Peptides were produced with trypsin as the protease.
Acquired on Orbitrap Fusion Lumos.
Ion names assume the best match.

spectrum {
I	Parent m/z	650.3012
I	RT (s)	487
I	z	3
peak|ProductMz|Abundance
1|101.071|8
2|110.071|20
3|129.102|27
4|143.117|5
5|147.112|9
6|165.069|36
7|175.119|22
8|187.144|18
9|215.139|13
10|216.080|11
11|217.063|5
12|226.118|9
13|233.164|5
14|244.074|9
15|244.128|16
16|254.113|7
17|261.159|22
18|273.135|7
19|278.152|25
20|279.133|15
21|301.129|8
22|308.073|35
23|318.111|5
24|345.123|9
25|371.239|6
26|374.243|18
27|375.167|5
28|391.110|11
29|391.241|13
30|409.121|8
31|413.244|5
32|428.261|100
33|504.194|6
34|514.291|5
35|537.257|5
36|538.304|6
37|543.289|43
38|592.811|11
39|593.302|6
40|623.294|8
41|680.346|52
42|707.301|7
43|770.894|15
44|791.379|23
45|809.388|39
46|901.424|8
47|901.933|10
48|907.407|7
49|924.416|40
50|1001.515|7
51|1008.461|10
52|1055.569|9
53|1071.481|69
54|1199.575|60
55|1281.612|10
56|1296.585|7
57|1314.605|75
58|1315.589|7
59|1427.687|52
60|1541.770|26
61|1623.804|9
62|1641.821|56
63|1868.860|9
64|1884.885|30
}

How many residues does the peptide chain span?
The peptide is 16 residues long.

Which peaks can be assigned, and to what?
{"175.119": "y(1)", "371.239": "y(3)", "428.261": "y(4)", "543.289": "y(5)", "680.346": "y(6)", "809.388": "y(7)", "924.416": "y(8)", "1071.481": "y(9)", "1199.575": "y(10)", "1314.605": "y(11)", "1427.687": "y(12)", "770.894": "y(13)^2", "1641.821": "y(14)", "901.424": "y(15)^2", "308.073": "b(2)", "409.121": "b(3)", "791.379": "y(7)-H2O", "1296.585": "y(11)-H2O", "1623.804": "y(14)-H2O", "244.074": "b(2)-CH4SO", "345.123": "b(3)-CH4SO", "391.110": "b(3)-H2O", "504.194": "b(4)-H2O", "187.144": "internal-TL-CO", "215.139": "internal-TL", "244.128": "internal-DK", "375.167": "internal-C(+57.02)TL", "110.071": "imm H", "901.933": "y(15)^2 isotope"}

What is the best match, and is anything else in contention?
M(+15.99)C(+57.02)TLIDKFDEHDGPVR
Probability: 99%

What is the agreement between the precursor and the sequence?
The deviation from the calculated m/z of 650.3012 is -0.1 ppm.

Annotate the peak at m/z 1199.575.
The ion at m/z 1199.575 is y(10), corresponding to the last 10 residues (KFDEHDGPVR), charge 1+.

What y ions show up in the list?
y1, y3, y4, y5, y6, y7, y8, y9, y10, y11, y12, y13, y14 and y15.

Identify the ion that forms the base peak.
The signal at m/z 428.261 corresponds to y(4), namely the last 4 residues (GPVR), charge 1+.